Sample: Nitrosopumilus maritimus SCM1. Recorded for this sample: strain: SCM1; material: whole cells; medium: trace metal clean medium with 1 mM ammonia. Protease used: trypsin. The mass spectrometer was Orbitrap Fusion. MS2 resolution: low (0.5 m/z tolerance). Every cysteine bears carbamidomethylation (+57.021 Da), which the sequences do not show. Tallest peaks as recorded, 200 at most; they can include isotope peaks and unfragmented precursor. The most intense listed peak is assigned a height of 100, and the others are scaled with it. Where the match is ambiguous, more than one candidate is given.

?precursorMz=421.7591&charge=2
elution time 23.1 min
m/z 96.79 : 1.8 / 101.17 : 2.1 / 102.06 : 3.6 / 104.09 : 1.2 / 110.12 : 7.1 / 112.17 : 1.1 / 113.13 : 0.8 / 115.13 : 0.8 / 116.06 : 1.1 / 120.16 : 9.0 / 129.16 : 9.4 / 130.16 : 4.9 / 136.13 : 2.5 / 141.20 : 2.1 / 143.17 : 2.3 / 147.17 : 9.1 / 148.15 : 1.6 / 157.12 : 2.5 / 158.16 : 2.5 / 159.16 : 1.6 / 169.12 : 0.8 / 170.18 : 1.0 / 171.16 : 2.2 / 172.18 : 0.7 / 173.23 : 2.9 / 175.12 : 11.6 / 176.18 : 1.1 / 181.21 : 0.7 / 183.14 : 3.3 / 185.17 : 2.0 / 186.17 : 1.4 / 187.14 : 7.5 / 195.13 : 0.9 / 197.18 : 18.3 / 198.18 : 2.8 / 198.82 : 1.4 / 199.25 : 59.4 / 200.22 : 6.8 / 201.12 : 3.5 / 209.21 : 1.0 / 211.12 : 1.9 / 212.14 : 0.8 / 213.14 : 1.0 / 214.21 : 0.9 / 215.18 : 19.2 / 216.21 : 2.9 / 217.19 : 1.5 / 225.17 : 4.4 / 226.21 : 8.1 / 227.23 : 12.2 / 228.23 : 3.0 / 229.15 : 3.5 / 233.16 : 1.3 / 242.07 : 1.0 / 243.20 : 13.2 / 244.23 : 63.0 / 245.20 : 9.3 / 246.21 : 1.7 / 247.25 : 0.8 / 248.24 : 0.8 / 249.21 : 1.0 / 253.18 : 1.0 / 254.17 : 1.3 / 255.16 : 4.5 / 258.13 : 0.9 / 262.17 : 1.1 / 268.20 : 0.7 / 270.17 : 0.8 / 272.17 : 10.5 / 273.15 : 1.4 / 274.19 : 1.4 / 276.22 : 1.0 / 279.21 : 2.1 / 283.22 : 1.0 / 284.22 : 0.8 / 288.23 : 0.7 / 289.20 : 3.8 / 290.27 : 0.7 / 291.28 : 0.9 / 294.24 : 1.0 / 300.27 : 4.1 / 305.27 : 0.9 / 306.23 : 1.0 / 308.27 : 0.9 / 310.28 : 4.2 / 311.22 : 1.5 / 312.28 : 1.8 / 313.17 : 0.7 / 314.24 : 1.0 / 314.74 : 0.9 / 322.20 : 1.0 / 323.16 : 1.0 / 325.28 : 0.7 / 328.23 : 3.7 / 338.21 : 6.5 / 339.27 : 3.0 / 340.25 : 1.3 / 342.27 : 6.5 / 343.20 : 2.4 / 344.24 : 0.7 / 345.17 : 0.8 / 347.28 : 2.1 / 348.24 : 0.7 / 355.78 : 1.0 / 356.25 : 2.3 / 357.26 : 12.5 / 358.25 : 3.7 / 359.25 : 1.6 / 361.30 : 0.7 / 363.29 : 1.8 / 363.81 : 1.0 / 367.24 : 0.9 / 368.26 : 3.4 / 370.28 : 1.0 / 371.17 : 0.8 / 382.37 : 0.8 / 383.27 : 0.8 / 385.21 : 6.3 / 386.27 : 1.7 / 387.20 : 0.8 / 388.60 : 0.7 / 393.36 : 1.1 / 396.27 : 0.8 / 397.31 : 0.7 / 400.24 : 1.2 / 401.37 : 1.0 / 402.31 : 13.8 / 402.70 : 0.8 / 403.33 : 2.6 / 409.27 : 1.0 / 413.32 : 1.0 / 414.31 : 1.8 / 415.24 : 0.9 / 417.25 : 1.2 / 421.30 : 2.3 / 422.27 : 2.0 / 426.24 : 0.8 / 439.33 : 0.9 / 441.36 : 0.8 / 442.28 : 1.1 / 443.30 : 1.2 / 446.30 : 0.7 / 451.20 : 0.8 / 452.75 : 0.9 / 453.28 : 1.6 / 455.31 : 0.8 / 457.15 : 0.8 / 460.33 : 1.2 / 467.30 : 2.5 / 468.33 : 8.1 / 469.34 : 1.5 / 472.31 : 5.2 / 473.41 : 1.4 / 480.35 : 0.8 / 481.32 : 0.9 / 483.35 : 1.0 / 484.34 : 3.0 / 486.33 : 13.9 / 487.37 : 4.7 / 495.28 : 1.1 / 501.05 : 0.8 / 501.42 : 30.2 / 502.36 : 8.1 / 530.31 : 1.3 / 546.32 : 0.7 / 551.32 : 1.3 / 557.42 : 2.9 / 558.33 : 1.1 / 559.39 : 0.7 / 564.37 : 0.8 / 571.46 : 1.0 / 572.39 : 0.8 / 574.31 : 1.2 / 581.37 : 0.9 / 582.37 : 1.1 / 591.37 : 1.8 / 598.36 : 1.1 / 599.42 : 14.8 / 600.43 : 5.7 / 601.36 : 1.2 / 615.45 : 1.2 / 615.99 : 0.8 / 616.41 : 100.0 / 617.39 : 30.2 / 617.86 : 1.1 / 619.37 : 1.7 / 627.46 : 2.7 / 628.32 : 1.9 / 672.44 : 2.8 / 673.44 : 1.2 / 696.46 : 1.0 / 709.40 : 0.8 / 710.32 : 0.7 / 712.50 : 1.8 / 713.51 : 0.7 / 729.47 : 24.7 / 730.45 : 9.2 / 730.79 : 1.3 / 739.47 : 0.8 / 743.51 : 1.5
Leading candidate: LLDVLNR
ID confidence: secure
Also possible: nothing close
Modifications: none
Elemental formula: C37H67N11O11
Precursor error: +1.8 ppm
Share of listed intensity explained: 42%
Backbone bonds with an ion: 6 of 6
From protein: UvrABC system protein A (uvrA, A9A4M2)
Protein's organism: Nitrosopumilus maritimus
Neutral mass: 841.504 Da
Order not fixed by the main ion series: none
Annotation: 175.12 y1, 289.20 y2, 402.31 y3, 501.42 y4, 616.41 y5, 729.47 y6, 227.23 b2, 342.27 b3, 157.12 y1-H2O, 272.17 y2-NH3, 484.34 y4-NH3, 599.42 y5-NH3, 199.25 a2, 502.36 y4 iso1, 600.43 y5-NH3 iso1, 617.39 y5 iso1, 730.45 y6 iso1